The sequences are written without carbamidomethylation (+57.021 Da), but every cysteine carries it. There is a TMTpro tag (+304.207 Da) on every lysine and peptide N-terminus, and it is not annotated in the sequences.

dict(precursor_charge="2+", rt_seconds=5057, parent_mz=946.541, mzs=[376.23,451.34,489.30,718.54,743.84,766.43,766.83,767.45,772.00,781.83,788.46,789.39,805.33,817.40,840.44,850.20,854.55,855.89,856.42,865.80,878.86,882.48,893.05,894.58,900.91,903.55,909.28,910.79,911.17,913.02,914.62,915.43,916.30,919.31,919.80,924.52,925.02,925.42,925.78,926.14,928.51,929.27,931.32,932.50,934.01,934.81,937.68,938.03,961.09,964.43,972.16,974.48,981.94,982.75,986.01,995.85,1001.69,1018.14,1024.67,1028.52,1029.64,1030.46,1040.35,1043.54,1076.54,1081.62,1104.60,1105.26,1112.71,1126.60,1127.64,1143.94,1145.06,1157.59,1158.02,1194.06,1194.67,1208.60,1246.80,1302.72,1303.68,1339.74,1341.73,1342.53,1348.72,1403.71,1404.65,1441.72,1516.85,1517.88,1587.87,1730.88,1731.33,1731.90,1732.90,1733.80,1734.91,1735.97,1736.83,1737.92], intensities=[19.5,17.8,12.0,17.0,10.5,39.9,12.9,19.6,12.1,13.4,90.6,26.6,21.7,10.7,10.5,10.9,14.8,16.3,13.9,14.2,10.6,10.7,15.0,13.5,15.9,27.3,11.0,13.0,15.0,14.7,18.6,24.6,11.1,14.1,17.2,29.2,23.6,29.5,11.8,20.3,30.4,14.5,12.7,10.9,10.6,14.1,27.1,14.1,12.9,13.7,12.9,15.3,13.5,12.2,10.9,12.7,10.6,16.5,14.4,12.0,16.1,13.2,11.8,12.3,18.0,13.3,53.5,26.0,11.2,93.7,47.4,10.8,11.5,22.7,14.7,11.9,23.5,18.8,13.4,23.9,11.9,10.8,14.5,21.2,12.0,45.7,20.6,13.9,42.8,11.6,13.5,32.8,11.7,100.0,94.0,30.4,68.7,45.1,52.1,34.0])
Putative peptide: AITGASLADIMAK + a sodium ion in place of a proton (+21.982 Da) (site open) (good, 90%)
From protein: Large ribosomal subunit protein eL24 (RPL24, P83731); Residues: 81-93; Taxon: Homo sapiens; Measured neutral mass: 1891.067 Da
Peaks accounted for: 451.34 (y1); 766.43 (y4); 903.55 (y5); 974.48 (y6); 1302.72 (y10); 1403.71 (y11); 1516.85 (y12); 376.23 (b1); 489.30 (b2); 718.54 (b5); 1126.60 (b9); 1441.72 (b12); 1157.59 (y8-NH3); 937.68 (parent-H2O 2+); 1127.64 (b9 isotope); 1303.68 (y10 isotope); 1404.65 (y11 isotope); 1517.88 (y12 isotope)

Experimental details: Organism: Homo sapiens. The protease used was trypsin. Instrument: Orbitrap Fusion Lumos (fragmentation by CID). Fragment tolerance: 0.5 m/z.